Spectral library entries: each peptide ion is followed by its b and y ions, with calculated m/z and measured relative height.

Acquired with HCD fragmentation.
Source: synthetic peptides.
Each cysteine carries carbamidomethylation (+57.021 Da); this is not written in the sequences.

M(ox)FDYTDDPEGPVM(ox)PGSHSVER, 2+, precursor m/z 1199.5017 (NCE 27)
175.119	124	y1
295.111	91	b2
304.162	69	y2
410.138	210	b3
490.262	84	y4
573.201	156	b4
627.321	138	y5
747.854	577	y14(2+)
789.276	212	b6
805.367	87	y15(2+)
868.427	639	y8
904.303	711	b7
913.405	92	y17(2+)
994.936	177	y18(2+)
1015.463	112	y9
1052.450	101	y19(2+)
1130.398	150	b9
1211.584	110	y11
1268.605	198	y12
1383.541	76	b12
1494.701	999	y14
1530.576	117	b13
1609.728	107	y15
1724.754	93	y16

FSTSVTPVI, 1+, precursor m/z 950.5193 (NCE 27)
231.170	84	y2
328.223	999	y3
429.271	791	y4
522.256	100	b5
623.304	266	b6
819.425	85	b8

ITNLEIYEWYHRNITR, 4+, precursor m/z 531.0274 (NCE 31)
175.119	89	y1
215.139	222	b2
266.156	14	y6(3+)
276.167	13	y2
320.510	5	y7(3+)
329.182	136	b3
330.201	22	y5(2+)
382.537	13	y8(3+)
389.251	7	y3
398.730	76	y6(2+)
425.551	9	y9(3+)
442.266	37	b4
479.906	67	y10(3+)
480.262	165	y7(2+)
503.294	30	y4
517.600	27	y11(3+)
560.615	8	y12(3+)
571.309	92	b5
573.302	472	y8(2+)
598.309	31	y13(3+)
636.323	8	y14(3+)
637.823	457	y9(2+)
649.664	4	b15(3+)
670.006	14	y15(3+)
684.393	22	b6
719.355	999	y10(2+)
775.897	785	y11(2+)
840.418	805	y12(2+)
847.456	6	b7
896.960	322	y13(2+)
953.982	31	y14(2+)

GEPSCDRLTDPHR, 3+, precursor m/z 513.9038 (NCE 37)
175.119	251	y1
187.071	115	b2
205.119	34	y3(2+)
312.178	28	y2
409.231	999	y3
447.749	37	y7(2+)
505.262	15	y8(2+)
524.258	10	y4
585.278	64	y9(2+)
625.305	20	y5
628.794	316	y10(2+)
677.320	219	y11(2+)
738.389	18	y6

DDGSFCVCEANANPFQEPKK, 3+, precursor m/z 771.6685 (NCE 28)
147.113	225	y1
231.061	581	b2
288.083	335	b3
372.261	231	y3
375.115	207	b4
437.245	403	y7(2+)
522.183	61	b5
629.362	65	y5
686.846	64	y12(2+)
766.862	429	y13(2+)
776.430	73	y6
816.396	565	y14(2+)
873.483	829	y7
896.411	999	y15(2+)
969.945	635	y16(2+)
987.526	359	y8
1041.972	400	y18(2+)
1058.563	208	y9
1172.606	84	y10
1243.643	90	y11

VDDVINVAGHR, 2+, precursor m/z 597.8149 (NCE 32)
175.119	153	y1
215.103	215	b2
312.178	50	y2
330.130	999	b3
369.199	202	y3
383.720	50	y7(2+)
429.198	236	b4
433.254	40	y8(2+)
440.236	440	y4
490.767	75	y9(2+)
539.305	231	y5
542.282	41	b5
548.281	98	y10(2+)
653.348	975	y6
656.325	45	b6
755.393	28	b7
766.432	901	y7
826.430	6	b8
865.500	134	y8
980.527	221	y9
1020.511	6	b10
1095.554	155	y10

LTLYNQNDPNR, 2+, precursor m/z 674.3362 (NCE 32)
175.119	103	y1
215.139	300	b2
289.162	24	y2
328.223	30	b3
372.175	11	y6(2+)
386.215	999	y3
429.197	29	y7(2+)
491.286	10	b4
501.242	96	y4
510.728	47	y8(2+)
567.270	36	y9(2+)
605.329	22	b5
615.284	220	y5
617.794	13	y10(2+)
743.343	244	y6
857.386	709	y7
962.458	11	b8
1020.449	682	y8
1133.533	313	y9
1234.581	71	y10

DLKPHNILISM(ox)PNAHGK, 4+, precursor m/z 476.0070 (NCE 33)
147.113	78	y1
171.100	7	y3(2+)
204.134	180	y2
229.118	142	b2
296.166	127	b5(2+)
312.167	313	y6(2+)
341.193	216	y3
353.188	513	b6(2+)
357.213	24	b3
377.889	7	b10(3+)
385.684	53	y7(2+)
409.730	445	b7(2+)
412.230	205	y4
426.901	10	b11(3+)
429.200	105	y8(2+)
466.272	418	b8(2+)
483.254	16	y13(3+)
485.742	76	y9(2+)
515.605	29	y14(3+)
522.814	101	b9(2+)
526.273	141	y5
542.284	73	y10(2+)
566.330	72	b10(2+)
591.325	185	b5
598.826	13	y11(2+)
623.326	999	y6
639.847	17	b11(2+)
705.368	74	b6
724.377	15	y13(2+)
770.361	37	y7
818.452	77	b7
857.393	156	y8
931.536	64	b8
970.477	34	y9
1044.620	9	b9

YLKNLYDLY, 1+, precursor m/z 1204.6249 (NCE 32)
277.155	211	b2
295.165	50	y2
405.250	141	b3
519.293	999	b4
573.255	12	y4
632.377	593	b5
795.440	227	b6
910.467	230	b7
928.477	175	y7
1023.551	133	b8
1041.562	30	y8

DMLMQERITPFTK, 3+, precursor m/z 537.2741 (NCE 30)
147.113	63	y1
247.075	228	b2
248.160	102	y2
360.159	46	b3
395.229	9	y3
431.761	5	y7(2+)
492.282	106	y4
496.282	28	y8(2+)
560.311	146	y9(2+)
593.329	17	y5
625.832	646	y10(2+)
682.374	999	y11(2+)
706.413	10	y6
747.894	15	y12(2+)
862.515	5	y7
991.557	5	y8
1119.616	12	y9

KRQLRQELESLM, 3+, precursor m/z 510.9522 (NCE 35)
150.058	999	y1
263.142	83	y2
285.203	13	b2
341.727	13	b5(2+)
350.174	5	y3
405.756	13	b6(2+)
413.262	3	b3
470.278	133	b7(2+)
526.820	104	b8(2+)
591.341	501	b9(2+)
634.857	963	b10(2+)
691.399	486	b11(2+)
810.506	6	b6